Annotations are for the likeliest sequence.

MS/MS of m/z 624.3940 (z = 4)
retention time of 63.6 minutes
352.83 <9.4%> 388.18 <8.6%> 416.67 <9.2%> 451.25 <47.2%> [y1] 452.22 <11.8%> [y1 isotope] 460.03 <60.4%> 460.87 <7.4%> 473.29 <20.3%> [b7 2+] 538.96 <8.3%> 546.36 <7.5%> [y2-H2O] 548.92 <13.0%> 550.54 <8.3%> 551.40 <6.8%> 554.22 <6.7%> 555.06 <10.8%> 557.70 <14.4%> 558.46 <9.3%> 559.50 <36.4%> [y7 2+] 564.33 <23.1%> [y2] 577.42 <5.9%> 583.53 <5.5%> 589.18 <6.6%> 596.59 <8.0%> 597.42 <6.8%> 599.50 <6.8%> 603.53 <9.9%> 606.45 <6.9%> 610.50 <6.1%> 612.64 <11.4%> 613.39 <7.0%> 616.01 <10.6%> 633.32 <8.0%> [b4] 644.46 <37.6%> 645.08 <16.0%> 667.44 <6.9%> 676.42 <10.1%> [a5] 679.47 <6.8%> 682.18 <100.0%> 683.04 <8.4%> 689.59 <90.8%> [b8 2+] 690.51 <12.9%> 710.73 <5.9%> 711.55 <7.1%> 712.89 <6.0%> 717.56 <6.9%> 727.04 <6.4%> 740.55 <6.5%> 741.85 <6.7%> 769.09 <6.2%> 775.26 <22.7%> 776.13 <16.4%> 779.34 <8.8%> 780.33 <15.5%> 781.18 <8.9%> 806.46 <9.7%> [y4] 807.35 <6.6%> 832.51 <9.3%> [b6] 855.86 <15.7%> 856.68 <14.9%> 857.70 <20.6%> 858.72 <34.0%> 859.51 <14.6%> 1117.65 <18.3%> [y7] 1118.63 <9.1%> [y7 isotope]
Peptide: [TMTpro]-TVGAAQLK[TMTpro]PTLNQLK[TMTpro]
Match confidence: 0.99
Mods: a TMTpro tag on the N-terminus, a TMTpro tag on K8 and a TMTpro tag on K15
Elemental formula: C94[13C]21H199N23[15N]6O30
Monoisotopic mass: 2493.5464 Da
Error: +0.2 ppm
Explained intensity: 31%
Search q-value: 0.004
Protein match: Serine/threonine-protein kinase WNK2 (WNK2, Q9Y3S1)
Residues: 2173-2187
Species: Homo sapiens
Neutral mass: 2493.547 Da

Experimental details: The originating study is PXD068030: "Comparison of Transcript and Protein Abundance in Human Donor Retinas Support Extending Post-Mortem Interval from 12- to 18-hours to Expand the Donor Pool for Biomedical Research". Organism: Homo sapiens. The sample: material: retina (macular punch inferior to fovea); mixed in multiplex: post-mortem interval 12 h and 18 h, 7 donors; fraction: high pH fraction 35% acetonitrile. Digestion: trypsin. Instrument: Orbitrap Eclipse; fragmentation: CID. Low-resolution MS/MS; allow 0.5 m/z on fragment masses.